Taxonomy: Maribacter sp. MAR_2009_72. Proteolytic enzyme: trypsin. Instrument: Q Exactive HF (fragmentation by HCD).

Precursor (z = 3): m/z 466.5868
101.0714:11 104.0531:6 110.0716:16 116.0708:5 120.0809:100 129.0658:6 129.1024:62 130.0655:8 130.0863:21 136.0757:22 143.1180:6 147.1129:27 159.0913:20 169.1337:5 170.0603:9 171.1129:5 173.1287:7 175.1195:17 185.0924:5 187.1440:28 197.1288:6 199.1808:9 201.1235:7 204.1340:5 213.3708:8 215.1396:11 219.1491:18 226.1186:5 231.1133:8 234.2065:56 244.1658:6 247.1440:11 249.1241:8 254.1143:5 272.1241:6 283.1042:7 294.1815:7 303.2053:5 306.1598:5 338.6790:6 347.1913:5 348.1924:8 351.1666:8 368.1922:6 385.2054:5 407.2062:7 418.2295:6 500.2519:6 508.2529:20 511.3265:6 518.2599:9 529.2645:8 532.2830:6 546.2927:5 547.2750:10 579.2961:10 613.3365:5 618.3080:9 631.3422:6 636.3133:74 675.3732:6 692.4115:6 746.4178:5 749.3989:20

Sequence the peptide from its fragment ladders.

Neutral precursor mass: 1396.739 Da, from m/z 466.5868 at charge 3+.

y ladder, read from the C-terminal end, beginning with water plus a proton (19.018):
y1 175.1195: +156.1017 = R
y2 306.1598: +131.0403 = M
y3 407.2062: +101.0464 = T
y4 508.2529: +101.0467 = T
y5 579.2961: +71.0432 = A
y6 636.3133: +57.0172 = G
y7 749.3989: +113.0856 = L/I
MH+ exceeds the last y ion by 648.35, corresponding to an unread stretch

b series, reading in from the N-terminus, initial value a proton (1.007):
b2 247.1440: +246.1367 = a gap that fits F + V (order open)
b3 348.1924: +101.0484 = T

The complement of y 749.3989 lies 301.16 from b 348.1924: an unread stretch

Sequence with mass gaps: {246.1367}T{301.16}LGATTMR. Mass does not tell L from I, so L stands for either.

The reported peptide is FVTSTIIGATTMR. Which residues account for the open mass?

The gap of 246.1367 is FV, calculated 246.137.
The gap of 301.16 is STI, calculated 301.164.
The peptide's calculated mass is 1396.738 Da.

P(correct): 99%
Peak assignments: [(104.0531, "M immonium"), (120.0809, "F immonium"), (175.1195, "y(1)"), (219.1491, "a(2)"), (247.1440, "b(2)"), (306.1598, "y(2)"), (348.1924, "b(3)"), (407.2062, "y(3)"), (508.2529, "y(4)"), (518.2599, "b(5)-18"), (579.2961, "y(5)"), (618.3080, "y(6)-18"), (631.3422, "b(6)-18"), (636.3133, "y(6)"), (749.3989, "y(7)")]